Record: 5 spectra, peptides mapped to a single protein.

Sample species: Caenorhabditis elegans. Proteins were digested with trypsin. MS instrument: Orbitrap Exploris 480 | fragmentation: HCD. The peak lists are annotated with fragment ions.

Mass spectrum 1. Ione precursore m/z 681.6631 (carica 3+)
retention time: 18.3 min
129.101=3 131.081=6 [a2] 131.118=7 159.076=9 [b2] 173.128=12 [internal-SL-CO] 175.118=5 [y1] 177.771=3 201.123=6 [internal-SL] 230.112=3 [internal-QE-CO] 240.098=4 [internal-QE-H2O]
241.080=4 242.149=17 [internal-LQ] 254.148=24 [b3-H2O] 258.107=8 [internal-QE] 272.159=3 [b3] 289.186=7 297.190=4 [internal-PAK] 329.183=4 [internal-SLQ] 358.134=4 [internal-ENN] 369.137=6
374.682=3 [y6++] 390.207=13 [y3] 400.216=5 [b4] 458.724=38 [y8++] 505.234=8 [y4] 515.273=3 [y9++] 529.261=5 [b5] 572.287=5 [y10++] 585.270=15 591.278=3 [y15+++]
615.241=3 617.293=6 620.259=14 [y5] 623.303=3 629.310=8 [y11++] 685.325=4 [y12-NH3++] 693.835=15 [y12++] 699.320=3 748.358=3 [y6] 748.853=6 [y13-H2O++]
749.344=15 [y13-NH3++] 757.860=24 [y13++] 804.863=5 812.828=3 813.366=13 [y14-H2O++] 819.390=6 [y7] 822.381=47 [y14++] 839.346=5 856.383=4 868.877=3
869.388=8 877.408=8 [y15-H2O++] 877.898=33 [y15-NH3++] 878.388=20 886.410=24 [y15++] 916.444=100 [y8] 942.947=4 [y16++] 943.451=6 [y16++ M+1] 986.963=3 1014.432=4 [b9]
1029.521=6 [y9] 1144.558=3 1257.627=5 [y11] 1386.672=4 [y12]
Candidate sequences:
  ASLQEQENNIPAKDDSQR (almost certain, 99%)

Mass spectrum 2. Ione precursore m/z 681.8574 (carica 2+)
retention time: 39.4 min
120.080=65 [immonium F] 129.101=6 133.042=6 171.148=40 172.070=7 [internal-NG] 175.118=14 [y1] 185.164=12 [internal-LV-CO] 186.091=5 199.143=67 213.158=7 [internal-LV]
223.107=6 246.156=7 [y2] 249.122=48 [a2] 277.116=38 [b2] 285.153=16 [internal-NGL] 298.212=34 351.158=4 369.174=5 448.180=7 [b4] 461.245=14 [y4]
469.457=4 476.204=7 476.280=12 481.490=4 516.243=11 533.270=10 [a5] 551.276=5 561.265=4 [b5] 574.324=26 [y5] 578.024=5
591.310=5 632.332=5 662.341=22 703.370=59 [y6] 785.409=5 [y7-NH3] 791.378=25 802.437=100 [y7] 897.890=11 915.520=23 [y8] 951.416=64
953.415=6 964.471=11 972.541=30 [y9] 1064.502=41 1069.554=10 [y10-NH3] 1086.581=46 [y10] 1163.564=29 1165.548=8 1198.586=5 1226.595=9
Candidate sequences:
  FENGLVELNTAR (almost certain, 99%)

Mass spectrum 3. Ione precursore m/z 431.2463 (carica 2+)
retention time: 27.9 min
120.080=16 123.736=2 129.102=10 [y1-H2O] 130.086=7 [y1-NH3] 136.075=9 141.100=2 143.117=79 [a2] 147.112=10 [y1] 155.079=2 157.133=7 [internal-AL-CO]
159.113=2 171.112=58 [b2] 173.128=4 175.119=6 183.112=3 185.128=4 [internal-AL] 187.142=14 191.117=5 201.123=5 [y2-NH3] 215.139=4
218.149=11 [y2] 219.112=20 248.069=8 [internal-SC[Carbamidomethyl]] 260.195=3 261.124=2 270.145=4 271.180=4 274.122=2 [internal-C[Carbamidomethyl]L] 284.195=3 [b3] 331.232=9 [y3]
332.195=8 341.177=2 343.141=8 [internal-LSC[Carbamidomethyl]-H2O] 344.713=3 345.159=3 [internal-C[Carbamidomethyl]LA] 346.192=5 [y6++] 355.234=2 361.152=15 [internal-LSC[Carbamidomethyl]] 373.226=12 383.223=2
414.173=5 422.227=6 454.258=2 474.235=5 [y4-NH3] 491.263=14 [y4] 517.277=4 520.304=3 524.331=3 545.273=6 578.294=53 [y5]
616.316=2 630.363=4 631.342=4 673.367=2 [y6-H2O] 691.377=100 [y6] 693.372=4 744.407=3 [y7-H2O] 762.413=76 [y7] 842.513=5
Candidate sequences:
  VALSC[Carbamidomethyl]LAK (almost certain, 99%)

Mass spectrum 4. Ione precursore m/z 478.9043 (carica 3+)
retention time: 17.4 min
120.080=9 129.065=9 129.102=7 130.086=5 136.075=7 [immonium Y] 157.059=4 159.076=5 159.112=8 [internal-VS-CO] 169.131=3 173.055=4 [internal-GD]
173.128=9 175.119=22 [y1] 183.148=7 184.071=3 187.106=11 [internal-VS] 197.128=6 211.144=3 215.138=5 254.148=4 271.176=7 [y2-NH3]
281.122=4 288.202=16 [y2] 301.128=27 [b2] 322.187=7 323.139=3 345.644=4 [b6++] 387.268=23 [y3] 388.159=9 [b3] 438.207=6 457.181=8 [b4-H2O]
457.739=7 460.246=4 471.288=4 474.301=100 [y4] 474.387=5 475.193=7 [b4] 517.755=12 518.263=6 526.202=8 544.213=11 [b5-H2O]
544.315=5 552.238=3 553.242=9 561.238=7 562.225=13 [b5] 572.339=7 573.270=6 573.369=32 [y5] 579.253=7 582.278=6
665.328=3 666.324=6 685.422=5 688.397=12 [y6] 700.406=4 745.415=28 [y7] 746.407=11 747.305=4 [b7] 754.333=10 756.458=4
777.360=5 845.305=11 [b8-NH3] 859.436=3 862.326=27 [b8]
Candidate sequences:
  YHSSSQGDVSVIR (almost certain, 99%)

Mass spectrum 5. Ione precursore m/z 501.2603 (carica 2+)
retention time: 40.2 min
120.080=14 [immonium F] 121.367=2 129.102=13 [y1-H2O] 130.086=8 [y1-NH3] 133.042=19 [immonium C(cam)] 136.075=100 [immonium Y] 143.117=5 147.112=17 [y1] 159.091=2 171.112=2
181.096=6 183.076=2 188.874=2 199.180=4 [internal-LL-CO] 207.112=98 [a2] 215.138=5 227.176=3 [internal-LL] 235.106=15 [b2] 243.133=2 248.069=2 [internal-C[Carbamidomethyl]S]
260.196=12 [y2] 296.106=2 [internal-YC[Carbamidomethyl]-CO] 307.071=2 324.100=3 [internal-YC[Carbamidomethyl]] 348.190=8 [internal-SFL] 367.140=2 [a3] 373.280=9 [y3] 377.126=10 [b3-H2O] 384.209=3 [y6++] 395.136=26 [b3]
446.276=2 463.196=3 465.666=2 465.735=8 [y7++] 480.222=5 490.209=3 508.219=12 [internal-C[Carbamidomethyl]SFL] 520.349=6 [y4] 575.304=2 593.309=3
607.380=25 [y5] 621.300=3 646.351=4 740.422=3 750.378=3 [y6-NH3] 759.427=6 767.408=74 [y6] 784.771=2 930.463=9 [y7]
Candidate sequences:
  AYC[Carbamidomethyl]SFLLK (almost certain, 99%)

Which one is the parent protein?
Exportin-T (xpo-3, W6RQY2).

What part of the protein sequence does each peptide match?
YHSSSQGDVSVIR (68-80), AYCSFLLK (356-363), FENGLVELNTAR (627-638), ASLQEQENNIPAKDDSQR (776-793), VALSCLAK (846-853).

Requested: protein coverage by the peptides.
6% (59 of 952 residues).